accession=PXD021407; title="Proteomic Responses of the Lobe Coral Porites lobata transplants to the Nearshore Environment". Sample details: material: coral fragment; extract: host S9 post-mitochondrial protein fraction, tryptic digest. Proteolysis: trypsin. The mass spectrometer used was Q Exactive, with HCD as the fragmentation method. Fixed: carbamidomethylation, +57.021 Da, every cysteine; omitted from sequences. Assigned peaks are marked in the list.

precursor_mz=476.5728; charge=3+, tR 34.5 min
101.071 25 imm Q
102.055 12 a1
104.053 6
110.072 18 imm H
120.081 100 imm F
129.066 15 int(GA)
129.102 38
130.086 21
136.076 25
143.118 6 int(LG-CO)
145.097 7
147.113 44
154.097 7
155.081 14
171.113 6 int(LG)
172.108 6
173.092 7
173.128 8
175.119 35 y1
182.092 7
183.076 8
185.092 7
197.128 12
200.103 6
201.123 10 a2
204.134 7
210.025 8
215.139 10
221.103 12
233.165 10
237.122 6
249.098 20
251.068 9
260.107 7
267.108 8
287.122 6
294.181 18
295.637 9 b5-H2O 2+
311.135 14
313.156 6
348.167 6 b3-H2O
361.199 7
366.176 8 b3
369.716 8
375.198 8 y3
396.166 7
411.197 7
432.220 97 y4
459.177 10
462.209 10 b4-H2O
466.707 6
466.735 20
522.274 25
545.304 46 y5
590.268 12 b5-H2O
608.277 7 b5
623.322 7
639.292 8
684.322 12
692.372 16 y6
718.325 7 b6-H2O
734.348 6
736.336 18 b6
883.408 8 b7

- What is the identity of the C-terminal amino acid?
  R (arginine).

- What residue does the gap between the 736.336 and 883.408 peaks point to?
  The match is phenylalanine (F): gap 147.072, residue mass 147.068.

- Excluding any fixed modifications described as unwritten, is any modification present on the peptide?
  None to report.

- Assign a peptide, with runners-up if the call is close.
  EVHNQQFLGAER 98%

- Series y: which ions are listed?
  y1, y3, y4, y5 and y6.

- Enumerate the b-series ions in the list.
  b3, b5, b6 and b7.

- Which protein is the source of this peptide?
  FERM domain-containing protein (PLOB_00032309, A0ABN8NYM4), residues 140 to 151.